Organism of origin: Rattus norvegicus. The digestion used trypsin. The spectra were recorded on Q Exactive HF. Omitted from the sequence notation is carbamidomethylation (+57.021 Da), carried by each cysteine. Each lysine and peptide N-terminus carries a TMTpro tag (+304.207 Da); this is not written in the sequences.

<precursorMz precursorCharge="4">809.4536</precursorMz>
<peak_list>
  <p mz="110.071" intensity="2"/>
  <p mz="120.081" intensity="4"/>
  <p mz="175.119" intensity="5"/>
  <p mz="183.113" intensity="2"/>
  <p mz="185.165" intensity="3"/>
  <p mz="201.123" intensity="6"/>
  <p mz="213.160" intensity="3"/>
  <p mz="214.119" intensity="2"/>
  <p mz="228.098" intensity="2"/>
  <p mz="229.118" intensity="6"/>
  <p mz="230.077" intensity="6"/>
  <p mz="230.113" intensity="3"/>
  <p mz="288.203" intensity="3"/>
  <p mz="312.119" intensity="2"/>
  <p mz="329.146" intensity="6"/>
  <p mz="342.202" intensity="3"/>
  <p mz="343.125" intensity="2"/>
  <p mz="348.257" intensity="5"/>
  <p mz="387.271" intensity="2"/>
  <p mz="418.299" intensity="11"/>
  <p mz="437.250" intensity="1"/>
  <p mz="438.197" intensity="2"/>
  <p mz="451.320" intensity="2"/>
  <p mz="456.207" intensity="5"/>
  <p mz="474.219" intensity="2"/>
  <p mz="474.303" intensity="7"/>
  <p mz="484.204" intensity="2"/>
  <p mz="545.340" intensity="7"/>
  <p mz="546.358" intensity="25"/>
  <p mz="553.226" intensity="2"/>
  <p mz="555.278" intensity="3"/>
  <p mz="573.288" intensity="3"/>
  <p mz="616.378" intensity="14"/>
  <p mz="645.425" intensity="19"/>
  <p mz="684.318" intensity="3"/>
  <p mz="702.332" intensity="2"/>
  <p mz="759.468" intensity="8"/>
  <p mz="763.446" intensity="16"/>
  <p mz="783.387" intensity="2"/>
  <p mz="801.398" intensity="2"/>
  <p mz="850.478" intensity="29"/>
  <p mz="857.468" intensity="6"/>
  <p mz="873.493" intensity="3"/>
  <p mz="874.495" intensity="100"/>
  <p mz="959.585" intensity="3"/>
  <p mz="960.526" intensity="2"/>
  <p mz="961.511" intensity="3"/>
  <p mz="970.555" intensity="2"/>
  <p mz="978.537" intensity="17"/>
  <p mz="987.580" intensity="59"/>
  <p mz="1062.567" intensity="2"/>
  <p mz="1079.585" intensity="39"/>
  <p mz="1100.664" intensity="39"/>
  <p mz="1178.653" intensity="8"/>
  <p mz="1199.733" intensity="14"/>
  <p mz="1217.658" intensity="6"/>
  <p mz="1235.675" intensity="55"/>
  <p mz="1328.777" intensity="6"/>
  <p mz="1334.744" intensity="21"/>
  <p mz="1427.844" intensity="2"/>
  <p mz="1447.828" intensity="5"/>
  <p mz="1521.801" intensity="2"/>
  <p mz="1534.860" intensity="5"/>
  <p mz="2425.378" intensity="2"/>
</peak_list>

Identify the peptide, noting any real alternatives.
IQVNDLLVEVDGTSLVGVTQSFAASVLR
P(correct): 0.99

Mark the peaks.
175.119 y1 +R, 288.203 y2 +L, 387.271 y3 +V, 474.303 y4 +S, 545.340 y5 +A, 616.378 y6 +A, 763.446 y7 +F, 850.478 y8 +S, 978.537 y9 +Q, 1079.585 y10 +T, 1178.653 y11 +V, 1235.675 y12 +G, 1334.744 y13 +V, 1447.828 y14 +L, 1534.860 y15 +S, 418.299 b1 +I, 546.358 b2 +Q, 645.425 b3 +V, 759.468 b4 +N, 874.495 b5 +D, 987.580 b6 +L, 1100.664 b7 +L, 1199.733 b8 +V, 1328.777 b9 +E, 1427.844 b10 +V, 960.526 y9-H2O, 961.511 y9-NH3, 1062.567 y10-NH3, 1217.658 y12-H2O, 857.468 b5-NH3, 970.555 b6-NH3, 959.585 a6, 183.113 int. SL-H2O, 185.165 int. LV-CO, 201.123 int. SL, 213.160 int. LV, 214.119 int. VN, 229.118 int. DL, 230.077 int. ND, 230.113 int. TQ, 329.146 int. VND, 342.202 int. DLL, 120.081 immonium F

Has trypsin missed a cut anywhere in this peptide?
Zero missed sites.

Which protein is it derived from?
Neurabin-2 (Ppp1r9b, O35274), residues 543 to 570.

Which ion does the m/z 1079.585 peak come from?
m/z 1079.585 is assigned as y10, that is, the last 10 residues (TQSFAASVLR), charge 1+.

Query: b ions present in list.
b1, b2, b3, b4, b5, b6, b7, b8, b9 and b10.